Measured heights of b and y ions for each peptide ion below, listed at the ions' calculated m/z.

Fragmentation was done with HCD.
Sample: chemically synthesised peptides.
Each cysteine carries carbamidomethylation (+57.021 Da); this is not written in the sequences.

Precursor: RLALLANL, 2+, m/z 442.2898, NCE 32
132.102 19 y1
246.145 14 y2
284.202 2 b5++
341.230 9 b3
454.314 74 b4
567.398 100 b5
638.435 56 b6
752.478 39 b7

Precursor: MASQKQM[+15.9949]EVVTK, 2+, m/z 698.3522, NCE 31
147.113 27 y1
203.085 30 b2
248.160 100 y2
290.117 11 b3
347.229 42 y3
418.175 9 b4
446.297 15 y4
475.707 19 b8++
489.768 12 y8++
525.241 17 b9++
546.270 8 b5
553.797 7 y9++
575.340 8 y5
597.313 74 y10++
632.832 33 y11++
674.329 11 b6
722.375 15 y6
821.364 7 b7
850.434 21 y7
950.407 9 b8
978.529 25 y8
1049.475 23 b9
1148.544 20 b10
1193.620 12 y10

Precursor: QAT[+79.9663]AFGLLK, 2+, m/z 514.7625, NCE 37
147.113 89 y1
200.103 10 b2
260.197 71 y2
289.189 4 y5++
324.708 2 y6++
373.281 11 y3
381.117 5 b3
430.302 71 y4
577.371 100 y5
648.408 62 y6

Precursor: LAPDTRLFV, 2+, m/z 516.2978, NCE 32
118.086 7 y1
185.128 11 b2
265.155 3 y2
424.237 100 y7++
459.756 3 y8++
635.388 37 y5
654.357 1 b6
750.414 36 y6
847.467 48 y7
918.504 5 y8

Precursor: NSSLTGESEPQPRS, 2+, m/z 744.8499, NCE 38
202.082 63 b2
289.114 19 b3
359.204 36 y3
584.315 100 y5
713.358 14 y6
800.390 86 y7
929.432 28 y8
986.454 75 y9
1087.501 82 y10
1200.585 19 y11
1287.618 11 y12

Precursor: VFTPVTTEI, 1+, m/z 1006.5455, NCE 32
247.144 31 b2
261.145 20 y2
348.192 32 b3
445.245 18 b4
463.240 27 y4
544.313 13 b5
659.361 100 y6
760.409 14 y7

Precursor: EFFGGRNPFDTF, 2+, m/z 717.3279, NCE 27
166.086 53 y1
267.134 94 y2
277.118 78 b2
382.161 9 y3
424.187 8 b3
453.217 4 b8++
481.208 3 b4
505.738 3 y9++
526.751 3 b9++
579.272 18 y10++
584.265 14 b10++
626.282 53 y5
634.788 20 b11++
652.807 3 y11++
694.331 15 b6
740.325 5 y6
808.374 44 b7
896.426 6 y7
905.426 5 b8
953.448 20 y8
1010.469 100 y9
1052.495 47 b9
1157.537 97 y10
1167.522 80 b10
1268.569 14 b11
1304.606 1 y11

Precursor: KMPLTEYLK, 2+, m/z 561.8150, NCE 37
147.113 26 y1
260.143 18 b2
260.197 15 y2
423.260 23 y3
432.247 21 y7++
552.303 13 y4
653.350 46 y5
700.370 5 b6
766.435 26 y6
863.487 100 y7
994.528 10 y8